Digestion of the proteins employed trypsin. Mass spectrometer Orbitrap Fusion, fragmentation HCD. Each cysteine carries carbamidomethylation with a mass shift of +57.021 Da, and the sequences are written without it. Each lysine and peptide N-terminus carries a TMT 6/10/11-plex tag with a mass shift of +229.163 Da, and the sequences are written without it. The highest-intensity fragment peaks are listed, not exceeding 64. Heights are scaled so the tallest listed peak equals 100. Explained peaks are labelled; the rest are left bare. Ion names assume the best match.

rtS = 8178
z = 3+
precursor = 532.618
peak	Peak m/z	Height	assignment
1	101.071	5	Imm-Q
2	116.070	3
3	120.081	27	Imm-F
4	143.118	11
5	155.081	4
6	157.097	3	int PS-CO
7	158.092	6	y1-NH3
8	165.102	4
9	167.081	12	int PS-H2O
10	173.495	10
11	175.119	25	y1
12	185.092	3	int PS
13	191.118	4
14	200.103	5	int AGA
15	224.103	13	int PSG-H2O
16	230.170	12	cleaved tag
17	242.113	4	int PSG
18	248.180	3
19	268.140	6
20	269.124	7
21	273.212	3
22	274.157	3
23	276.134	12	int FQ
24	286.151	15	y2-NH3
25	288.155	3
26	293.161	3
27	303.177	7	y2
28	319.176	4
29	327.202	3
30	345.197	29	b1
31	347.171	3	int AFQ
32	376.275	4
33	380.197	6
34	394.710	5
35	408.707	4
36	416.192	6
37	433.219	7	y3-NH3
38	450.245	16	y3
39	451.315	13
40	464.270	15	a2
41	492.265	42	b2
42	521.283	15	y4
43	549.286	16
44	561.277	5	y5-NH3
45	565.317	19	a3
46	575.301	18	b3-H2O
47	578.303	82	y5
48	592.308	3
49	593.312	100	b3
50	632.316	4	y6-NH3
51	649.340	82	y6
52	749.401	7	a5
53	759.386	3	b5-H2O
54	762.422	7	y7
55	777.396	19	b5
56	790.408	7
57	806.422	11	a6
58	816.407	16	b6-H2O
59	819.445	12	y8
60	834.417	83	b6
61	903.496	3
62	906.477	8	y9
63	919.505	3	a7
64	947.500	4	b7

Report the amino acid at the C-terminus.
Arginine (R)

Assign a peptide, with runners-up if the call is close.
DFTPSGIAGAFQR
Probability: 99%